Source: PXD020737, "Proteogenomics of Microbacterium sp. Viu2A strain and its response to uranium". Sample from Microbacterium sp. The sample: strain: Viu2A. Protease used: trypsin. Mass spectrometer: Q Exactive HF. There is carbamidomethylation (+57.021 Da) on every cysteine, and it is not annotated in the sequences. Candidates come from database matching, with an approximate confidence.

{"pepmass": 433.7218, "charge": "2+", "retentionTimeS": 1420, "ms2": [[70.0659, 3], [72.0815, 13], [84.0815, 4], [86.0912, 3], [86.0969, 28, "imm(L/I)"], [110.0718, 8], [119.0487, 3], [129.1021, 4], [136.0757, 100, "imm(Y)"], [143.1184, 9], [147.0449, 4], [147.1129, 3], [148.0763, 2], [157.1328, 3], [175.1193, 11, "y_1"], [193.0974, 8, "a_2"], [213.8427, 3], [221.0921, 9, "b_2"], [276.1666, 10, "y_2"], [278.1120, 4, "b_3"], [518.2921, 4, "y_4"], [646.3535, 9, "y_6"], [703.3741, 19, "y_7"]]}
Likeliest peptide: YGGALETR (secure)
Modified residues: none; Elemental formula: C37H59N11O13; Stretches of unproven order: L5-E6